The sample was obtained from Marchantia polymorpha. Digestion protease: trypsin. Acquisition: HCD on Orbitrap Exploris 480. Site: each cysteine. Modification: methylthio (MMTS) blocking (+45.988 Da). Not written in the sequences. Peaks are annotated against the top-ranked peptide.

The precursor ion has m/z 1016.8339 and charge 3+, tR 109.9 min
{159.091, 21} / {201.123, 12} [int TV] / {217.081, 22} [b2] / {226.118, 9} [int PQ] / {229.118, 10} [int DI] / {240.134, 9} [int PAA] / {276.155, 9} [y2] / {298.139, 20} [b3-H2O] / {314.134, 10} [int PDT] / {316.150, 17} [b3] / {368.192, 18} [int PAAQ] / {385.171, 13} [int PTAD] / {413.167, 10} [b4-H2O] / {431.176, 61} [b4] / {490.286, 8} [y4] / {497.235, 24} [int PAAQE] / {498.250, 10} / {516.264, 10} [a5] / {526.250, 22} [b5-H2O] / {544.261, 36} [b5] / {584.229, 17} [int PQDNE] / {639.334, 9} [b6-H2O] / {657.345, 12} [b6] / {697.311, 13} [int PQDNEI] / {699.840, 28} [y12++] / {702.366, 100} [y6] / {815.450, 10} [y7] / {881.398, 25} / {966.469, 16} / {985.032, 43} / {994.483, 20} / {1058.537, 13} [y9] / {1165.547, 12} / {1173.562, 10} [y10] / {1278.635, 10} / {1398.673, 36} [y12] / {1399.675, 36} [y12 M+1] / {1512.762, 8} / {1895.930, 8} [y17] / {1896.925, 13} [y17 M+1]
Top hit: DTVDILPAAQEPTADLPQDNEIPDTLEK, probability 0.90
Modifications: none
Elemental formula: C131H210N32O51
Calculated monoisotopic mass: 3047.4823 Da
Mass error: -0.8 ppm
Matched intensity: 79%
Species: Marchantia polymorpha
Measured neutral mass: 3047.480 Da